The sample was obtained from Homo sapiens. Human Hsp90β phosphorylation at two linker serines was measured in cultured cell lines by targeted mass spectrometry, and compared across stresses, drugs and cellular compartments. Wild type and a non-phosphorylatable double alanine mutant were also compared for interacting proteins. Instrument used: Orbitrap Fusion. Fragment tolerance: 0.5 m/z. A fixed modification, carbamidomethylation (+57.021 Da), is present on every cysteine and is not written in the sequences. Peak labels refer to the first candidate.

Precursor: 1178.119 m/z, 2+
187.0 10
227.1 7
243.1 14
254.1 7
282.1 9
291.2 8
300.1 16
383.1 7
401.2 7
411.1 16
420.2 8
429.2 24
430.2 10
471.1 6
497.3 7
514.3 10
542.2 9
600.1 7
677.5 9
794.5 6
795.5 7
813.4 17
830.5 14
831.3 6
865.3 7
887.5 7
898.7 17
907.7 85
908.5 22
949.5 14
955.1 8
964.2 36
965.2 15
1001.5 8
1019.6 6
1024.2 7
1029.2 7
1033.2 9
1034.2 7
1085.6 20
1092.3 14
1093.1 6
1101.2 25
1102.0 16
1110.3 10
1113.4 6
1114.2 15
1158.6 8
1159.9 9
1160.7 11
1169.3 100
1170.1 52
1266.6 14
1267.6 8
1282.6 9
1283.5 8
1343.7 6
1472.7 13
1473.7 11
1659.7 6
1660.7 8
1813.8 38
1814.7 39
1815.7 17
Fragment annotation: 187.0 b_2, 282.1 b_3-H2O, 291.2 y_2, 300.1 b_3, 401.2 a_4, 411.1 b_4-H2O, 420.2 y_3, 429.2 b_4, 430.2 b_4 13C, 514.3 a_5, 542.2 b_5, 677.5 y_5, 794.5 y_12(2+), 795.5 y_6-H2O, 813.4 y_6, 865.3 b_8-H2O, 898.7 y_14-H2O(2+), 907.7 y_14(2+), 949.5 y_7, 955.1 y_15-H2O(2+), 964.2 y_15(2+), 1019.6 y_16-H2O(2+), 1033.2 b_17(2+), 1085.6 y_8, 1101.2 b_18(2+), 1113.4 a_10, 1169.3 parent-H2O(2+), 1343.7 y_10, 1472.7 y_11, 1473.7 y_11 13C, 1660.7 b_14-H2O, 1813.8 y_14, 1814.7 y_14 13C
Assignment: EGLELPEDEEEK(+8)K(+8)K(+8)QEEK(+8)K(+8)
Probability correct: 99%
Not ruled out: -
Modifications: a heavy SILAC label on K12, a heavy SILAC label on K13, a heavy SILAC label on K14, a heavy SILAC label on K18 and a heavy SILAC label on K19 | Formula: C68[13C]30H163N15[15N]10O39 | Theoretical neutral mass: 2354.2250 Da | Neutral mass: 2354.223 Da